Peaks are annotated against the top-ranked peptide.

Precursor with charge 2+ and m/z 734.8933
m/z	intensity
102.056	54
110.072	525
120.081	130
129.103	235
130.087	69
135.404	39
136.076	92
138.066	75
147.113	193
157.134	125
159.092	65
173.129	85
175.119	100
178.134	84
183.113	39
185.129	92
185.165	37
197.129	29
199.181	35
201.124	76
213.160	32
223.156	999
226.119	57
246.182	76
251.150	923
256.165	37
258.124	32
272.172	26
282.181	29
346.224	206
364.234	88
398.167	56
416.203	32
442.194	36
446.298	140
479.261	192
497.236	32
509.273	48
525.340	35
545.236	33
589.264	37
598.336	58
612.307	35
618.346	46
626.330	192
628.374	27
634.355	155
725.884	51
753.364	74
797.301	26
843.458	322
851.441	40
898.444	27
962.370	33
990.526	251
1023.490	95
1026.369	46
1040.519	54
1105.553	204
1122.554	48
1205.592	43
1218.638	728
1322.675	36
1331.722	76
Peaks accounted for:
147.113	y1 +K
246.182	y2 +V
446.298	y4 +VT
618.346	y6 +GD
843.458	y8 +PQ
990.526	y9 +F
1105.553	y10 +D
1218.638	y11 +L
1331.722	y12 +I
251.150	b2 +HI
364.234	b3 +L
479.261	b4 +D
626.330	b5 +F
851.441	b7 +PQ
1023.490	b9 +GD
1122.554	b10 +V
612.307	b11^2 +T
1322.675	b12 +V
129.103	y1-18
130.087	y1-17
346.224	b3-18
1205.592	b11-18
223.156	a2
598.336	a5
725.884	prec-18^2
173.129	internal-VT-28
183.113	internal-VT-18
201.124	internal-VT
226.119	internal-PQ
398.167	internal-PQGD
497.236	internal-PQGDV
110.072	H immonium
120.081	F immonium
Best candidate: HILDFPQGDVTVK (0.99)
Elemental formula: C67H105N17O20
Calculated monoisotopic mass: 1467.7722 Da
Precursor mass error: -0.1 ppm
Share of listed intensity explained: 79%
Cleavages seen: 10 of 12
Organism: Drosophila melanogaster
Measured neutral mass: 1467.772 Da

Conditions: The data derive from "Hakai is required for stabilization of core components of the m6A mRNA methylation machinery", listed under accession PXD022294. This one is from Drosophila melanogaster. The sample: strain: S2R+; material: cells; genotype: control knockdown (lacZ dsRNA). Peptides were generated by digestion with trypsin. Spectra were recorded on Q Exactive Plus using HCD fragmentation.